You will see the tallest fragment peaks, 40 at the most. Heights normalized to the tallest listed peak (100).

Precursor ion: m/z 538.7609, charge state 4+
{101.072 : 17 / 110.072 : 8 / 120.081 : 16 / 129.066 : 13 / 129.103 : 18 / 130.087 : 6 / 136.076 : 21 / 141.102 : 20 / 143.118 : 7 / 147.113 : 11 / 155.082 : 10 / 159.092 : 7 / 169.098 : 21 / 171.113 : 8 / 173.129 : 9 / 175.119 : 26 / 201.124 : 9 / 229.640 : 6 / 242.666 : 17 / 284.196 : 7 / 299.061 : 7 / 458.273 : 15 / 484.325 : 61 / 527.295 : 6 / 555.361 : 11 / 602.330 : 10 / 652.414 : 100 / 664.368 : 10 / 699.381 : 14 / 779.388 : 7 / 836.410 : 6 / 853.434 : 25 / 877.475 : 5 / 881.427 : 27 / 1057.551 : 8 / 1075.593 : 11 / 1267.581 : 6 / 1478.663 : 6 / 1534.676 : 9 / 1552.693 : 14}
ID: GAASTLVPGVSETSASPGSPSVR plus a calcium ion in place of two protons (+37.947 Da), site not determined 0.40 or other 0.60
Precursor neutral mass: 2151.014 Da
Explained peaks:
ion	m/z
y1	175.12
y4	458.27
y4(2+)	229.64
y6	602.33
y7	699.38
y16	1552.69
b2	129.07
y5-H2O	527.30
y16-H2O	1534.68
a2	101.07

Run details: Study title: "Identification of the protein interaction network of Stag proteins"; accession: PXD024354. The sample under study is from Homo sapiens. The study maps chromatin-bound STAG1 (SA1) interaction partners in HCT116 cells with and without acute auxin-induced RAD21 (cohesin) degradation. SA1 immunoprecipitations from untreated, auxin-treated, control siRNA and SA1 siRNA cells, plus IgG mock pulldowns, were compared by label-free quantification in three biological replicates. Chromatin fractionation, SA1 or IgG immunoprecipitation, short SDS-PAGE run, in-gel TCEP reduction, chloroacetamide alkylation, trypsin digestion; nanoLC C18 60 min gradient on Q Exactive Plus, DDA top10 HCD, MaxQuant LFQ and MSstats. Sample conditions: strain: HCT116 RAD21-mAID-mClover OsTIR1; material: chromatin-bound protein immunoprecipitate. The protease here was trypsin. Fragments with a clear isotope pattern were recalculated as singly charged ions.